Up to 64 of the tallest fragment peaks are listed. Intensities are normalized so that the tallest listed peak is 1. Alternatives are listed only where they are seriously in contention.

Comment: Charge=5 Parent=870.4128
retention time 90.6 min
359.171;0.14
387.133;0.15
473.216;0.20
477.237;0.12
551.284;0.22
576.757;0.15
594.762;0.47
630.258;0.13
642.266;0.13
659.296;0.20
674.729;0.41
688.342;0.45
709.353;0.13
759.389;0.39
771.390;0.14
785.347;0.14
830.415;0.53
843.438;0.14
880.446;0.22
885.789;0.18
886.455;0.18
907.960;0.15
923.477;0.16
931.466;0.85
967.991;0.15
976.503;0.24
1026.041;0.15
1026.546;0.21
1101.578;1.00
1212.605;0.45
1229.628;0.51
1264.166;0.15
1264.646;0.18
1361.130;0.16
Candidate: AAPFNNWM[Oxidation]EGAMEDLQDTFIVHTIEEIQGLTAAHEQFK (0.55) or AAPFNNWMEGAM[Oxidation]EDLQDTFIVHTIEEIQGLTAAHEQFK (0.35)
Too few site-determining ions to place the modification firmly.
Precursor neutral mass: 4347.028 Da
Identified fragments for the first candidate: 551.284 is y4+, 688.342 is y5+, 759.389 is y6+, 830.415 is y7+, 931.466 is y8+, 1101.578 is y10+, 1229.628 is y11+, 907.960 is y16++, 976.503 is y17++, 1026.041 is y18++, 1264.166 is y22++, 885.789 is y23+++, 923.477 is y24+++, 1026.546 is y9-H2O+, 1212.605 is y11-NH3+, 967.991 is y17-NH3++, 359.171 is int PFN, 473.216 is int PFNN, 477.237 is int DTFI, 659.296 is int PFNNW

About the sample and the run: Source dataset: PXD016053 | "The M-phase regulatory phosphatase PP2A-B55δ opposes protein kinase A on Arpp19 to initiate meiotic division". The sample was obtained from Xenopus laevis. The proteins were cleaved with trypsin. Spectra from Q Exactive Plus.